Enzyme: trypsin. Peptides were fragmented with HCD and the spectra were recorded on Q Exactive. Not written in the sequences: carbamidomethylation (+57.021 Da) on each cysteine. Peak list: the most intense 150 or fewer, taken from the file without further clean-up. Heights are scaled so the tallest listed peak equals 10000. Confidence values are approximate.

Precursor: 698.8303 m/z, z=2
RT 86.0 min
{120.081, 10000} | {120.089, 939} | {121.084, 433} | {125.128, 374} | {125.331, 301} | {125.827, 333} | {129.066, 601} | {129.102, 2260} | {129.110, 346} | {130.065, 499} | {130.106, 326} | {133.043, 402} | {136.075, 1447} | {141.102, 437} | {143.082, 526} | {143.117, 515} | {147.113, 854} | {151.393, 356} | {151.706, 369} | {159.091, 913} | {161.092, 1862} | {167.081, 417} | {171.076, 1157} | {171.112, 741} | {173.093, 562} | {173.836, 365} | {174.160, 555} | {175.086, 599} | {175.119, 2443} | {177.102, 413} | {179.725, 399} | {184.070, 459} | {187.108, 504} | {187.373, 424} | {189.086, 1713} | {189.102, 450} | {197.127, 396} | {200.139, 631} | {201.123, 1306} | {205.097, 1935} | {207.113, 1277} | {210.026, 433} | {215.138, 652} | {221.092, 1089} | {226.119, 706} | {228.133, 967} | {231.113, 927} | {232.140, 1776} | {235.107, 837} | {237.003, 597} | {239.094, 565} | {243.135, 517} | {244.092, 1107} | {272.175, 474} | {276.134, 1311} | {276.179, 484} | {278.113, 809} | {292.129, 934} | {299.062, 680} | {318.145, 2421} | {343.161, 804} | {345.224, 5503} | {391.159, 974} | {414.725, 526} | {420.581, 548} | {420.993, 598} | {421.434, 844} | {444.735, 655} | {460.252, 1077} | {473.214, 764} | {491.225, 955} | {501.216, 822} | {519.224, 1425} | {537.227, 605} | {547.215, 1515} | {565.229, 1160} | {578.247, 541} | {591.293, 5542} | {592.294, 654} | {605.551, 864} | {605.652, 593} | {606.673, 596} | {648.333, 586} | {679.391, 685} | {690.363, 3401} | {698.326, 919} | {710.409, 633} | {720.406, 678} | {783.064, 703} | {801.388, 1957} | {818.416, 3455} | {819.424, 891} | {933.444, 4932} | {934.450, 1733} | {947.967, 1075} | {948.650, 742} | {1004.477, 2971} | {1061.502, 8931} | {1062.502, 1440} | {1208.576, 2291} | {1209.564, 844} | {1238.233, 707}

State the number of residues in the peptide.
Length: 13 residues.

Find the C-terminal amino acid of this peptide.
Arginine, written R.

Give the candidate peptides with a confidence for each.
  TSFGADQVMDLGR (prob. 99%)

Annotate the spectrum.
175.119 [y1 +R]; 232.140 [y2 +G]; 345.224 [y3 +L]; 460.252 [y4 +D]; 591.293 [y5 +M]; 690.363 [y6 +V]; 818.416 [y7 +Q]; 933.444 [y8 +D]; 1004.477 [y9 +A]; 1061.502 [y10 +G]; 1208.576 [y11 +F]; 189.086 [b2 +TS]; 801.388 [y7-17]; 171.076 [b2-18]; 318.145 [b3-18]; 161.092 [a2]; 129.066 [internal GA]; 143.117 [internal LG-28]; 171.112 [internal LG]; 177.102 [internal FG-28]; 200.139 [internal QV-28]; 205.097 [internal FG]; 207.113 [internal SF-28]; 228.133 [internal QV]; 235.107 [internal SF]; 244.092 [internal DQ]; 276.134 [internal FGA]; 292.129 [internal SFG]; 343.161 [internal DQV]; 391.159 [internal FGAD]; 120.081 [immonium F]; 121.084 [immonium F isotope]; 592.294 [y5 isotope]; 819.424 [y7 isotope]; 934.450 [y8 isotope]; 1062.502 [y10 isotope]

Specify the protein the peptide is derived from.
Solute carrier family 15 member 3 (SLC15A3, Q8IY34), residues 180 to 192.

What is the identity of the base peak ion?
m/z 120.081 is identified as immonium F, representing the immonium ion of phenylalanine.

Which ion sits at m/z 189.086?
Identity of m/z 189.086: b2 - the first 2 residues (TS), charge 1+.